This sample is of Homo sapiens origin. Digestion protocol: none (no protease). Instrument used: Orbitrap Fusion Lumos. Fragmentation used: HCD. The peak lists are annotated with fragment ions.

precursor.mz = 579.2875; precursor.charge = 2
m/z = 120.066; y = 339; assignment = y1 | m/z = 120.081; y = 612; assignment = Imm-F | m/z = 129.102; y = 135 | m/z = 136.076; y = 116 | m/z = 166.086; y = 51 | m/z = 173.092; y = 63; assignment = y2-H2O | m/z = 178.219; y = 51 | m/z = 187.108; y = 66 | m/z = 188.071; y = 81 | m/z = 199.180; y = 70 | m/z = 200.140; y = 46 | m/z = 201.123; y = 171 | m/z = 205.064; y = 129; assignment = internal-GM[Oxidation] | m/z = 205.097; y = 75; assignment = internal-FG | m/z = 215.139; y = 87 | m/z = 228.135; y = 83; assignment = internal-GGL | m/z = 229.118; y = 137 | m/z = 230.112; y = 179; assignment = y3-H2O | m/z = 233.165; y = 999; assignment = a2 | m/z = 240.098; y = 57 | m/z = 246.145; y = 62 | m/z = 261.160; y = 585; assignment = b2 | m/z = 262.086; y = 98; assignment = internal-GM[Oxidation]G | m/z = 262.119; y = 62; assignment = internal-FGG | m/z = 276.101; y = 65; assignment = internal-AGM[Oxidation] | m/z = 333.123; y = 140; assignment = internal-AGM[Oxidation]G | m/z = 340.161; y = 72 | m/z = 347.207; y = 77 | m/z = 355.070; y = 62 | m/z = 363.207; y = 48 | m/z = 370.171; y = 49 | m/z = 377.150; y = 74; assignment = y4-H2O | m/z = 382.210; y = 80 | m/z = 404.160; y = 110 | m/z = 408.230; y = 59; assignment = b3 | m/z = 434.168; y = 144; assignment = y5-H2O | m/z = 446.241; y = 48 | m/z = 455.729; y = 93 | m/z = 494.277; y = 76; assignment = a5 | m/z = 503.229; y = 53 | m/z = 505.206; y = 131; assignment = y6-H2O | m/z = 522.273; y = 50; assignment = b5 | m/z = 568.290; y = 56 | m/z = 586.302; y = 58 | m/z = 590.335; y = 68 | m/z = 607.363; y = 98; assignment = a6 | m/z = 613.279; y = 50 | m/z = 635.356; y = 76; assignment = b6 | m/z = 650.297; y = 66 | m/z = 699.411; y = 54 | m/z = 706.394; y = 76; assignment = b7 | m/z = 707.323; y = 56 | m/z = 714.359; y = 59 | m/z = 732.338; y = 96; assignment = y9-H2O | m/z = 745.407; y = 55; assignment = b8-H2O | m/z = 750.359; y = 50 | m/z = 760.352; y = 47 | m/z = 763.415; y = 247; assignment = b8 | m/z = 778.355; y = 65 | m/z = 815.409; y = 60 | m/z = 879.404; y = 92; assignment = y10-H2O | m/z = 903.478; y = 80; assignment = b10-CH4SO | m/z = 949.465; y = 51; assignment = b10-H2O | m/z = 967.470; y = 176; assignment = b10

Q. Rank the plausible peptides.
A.
1. FLFGGLAGM[Oxidation]GAT: 99%

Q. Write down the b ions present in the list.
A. b2, b3, b5, b6, b7, b8 and b10.

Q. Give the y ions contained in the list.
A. y1.

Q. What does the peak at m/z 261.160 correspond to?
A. Peak at m/z 261.160, assigned b2: the first 2 residues (FL), charge 1+.